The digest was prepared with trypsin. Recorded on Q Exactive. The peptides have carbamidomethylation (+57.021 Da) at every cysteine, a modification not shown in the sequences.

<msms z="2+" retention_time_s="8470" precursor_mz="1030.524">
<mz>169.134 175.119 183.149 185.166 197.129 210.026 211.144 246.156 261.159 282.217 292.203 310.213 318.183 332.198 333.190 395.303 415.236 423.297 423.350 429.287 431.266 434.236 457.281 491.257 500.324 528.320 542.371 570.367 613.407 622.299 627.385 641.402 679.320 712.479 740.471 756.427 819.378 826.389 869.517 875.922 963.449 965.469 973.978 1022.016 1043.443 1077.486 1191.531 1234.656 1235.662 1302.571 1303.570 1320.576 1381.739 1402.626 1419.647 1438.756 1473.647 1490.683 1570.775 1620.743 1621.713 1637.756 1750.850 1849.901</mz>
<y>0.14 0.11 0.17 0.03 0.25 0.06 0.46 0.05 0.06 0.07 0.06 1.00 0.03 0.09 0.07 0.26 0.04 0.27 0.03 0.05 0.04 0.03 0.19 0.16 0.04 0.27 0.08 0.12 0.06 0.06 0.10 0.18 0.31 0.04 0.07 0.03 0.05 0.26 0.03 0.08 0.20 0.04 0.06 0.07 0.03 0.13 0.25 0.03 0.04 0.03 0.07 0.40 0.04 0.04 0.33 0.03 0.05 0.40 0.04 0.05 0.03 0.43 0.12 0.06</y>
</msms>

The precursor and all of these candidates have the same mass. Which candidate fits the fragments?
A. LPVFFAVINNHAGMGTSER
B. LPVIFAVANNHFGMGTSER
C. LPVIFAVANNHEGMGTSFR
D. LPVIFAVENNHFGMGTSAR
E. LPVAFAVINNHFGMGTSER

Answer: D
The b and y ion matches total 8 for A, 16 for B, 16 for C, 30 for D and 8 for E.

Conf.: 0.99
Marked peaks: [(175.119, "y1"), (246.156, "y2"), (333.190, "y3"), (434.236, "y4"), (491.257, "y5"), (622.299, "y6"), (679.320, "y7"), (826.389, "y8"), (963.449, "y9"), (1077.486, "y10"), (1191.531, "y11"), (1320.576, "y12"), (1419.647, "y13"), (1490.683, "y14"), (1637.756, "y15"), (819.378, "y15(2+)"), (1750.850, "y16"), (875.922, "y16(2+)"), (1849.901, "y17"), (973.978, "y18(2+)"), (211.144, "b2"), (310.213, "b3"), (423.297, "b4"), (570.367, "b5"), (641.402, "b6"), (740.471, "b7"), (869.517, "b8"), (1234.656, "b11"), (1381.739, "b12"), (1438.756, "b13"), (1302.571, "y12-H2O"), (1402.626, "y13-NH3"), (1473.647, "y14-NH3"), (965.469, "y18-NH3(2+)"), (292.203, "b3-H2O"), (183.149, "a2"), (282.217, "a3"), (395.303, "a4"), (542.371, "a5"), (613.407, "a6"), (712.479, "a7"), (1022.016, "p-NH3(2+)"), (169.134, "int(PV-CO)"), (197.129, "int(PV)"), (261.159, "int(IF)"), (318.183, "int(FAV)"), (332.198, "int(IFA)"), (431.266, "int(VIFA)"), (457.281, "int(PVIF)"), (528.320, "int(PVIFA)"), (627.385, "int(PVIFAV)"), (1235.662, "b11 13C")]